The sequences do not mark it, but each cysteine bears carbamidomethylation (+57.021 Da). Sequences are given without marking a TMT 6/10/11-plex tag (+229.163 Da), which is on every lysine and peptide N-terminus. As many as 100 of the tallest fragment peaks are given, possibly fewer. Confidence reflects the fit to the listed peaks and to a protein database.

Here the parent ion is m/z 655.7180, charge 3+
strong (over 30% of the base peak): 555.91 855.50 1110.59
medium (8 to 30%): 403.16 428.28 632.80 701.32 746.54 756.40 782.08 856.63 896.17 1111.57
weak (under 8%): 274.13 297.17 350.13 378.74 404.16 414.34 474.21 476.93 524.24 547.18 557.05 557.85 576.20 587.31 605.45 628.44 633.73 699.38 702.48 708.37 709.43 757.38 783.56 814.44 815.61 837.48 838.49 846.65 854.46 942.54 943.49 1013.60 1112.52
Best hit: VADIAGVPAQINIAEVR (confident, 99%)
Theoretical neutral mass: 1964.1258 Da; Precursor mass error: +3.3 ppm; Share of listed intensity explained: 89%; Bonds covered: 13 of 16; Protein match: Small ribosomal subunit protein uS3 (rpsC, P0A7V5); Protein positions: 91-107; Taxon: Escherichia coli; Termini: one end was not made by the enzyme; Order not shown by the fragments: V1-I4
Peak annotations: y(10)++ (555.91), b(7)+ (855.50), y(10)+ (1110.59), b(6)+ (756.40), b(7)+ isotope (856.63), b(14)++ (782.08), b(13)++ (746.54), b(7)++ (428.28), y(10)+ isotope (1111.57), b(11)++ (632.80), b(16)++ (896.17), y(6)+ (701.32), y(3)+ (403.16), b(6)+ isotope (757.38), y(7)+ (814.44), y(4)+ (474.21), b(15)++ (846.65), y(6)+ isotope (702.48), b(5)+ (699.38), y(2)+ (274.13), b(4)+ (628.44), y(8)+ (942.54), y(7)+ isotope (815.61), y(9)+ (1013.60), y(3)+ isotope (404.16), y(5)+ (587.31), y(8)+ isotope (943.49)

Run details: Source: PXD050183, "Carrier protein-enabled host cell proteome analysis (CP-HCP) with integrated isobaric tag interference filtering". Species: Escherichia coli. Proteolysis was carried out with trypsin. Measured on Orbitrap Fusion (CID). MS2 resolution: low (0.5 m/z tolerance).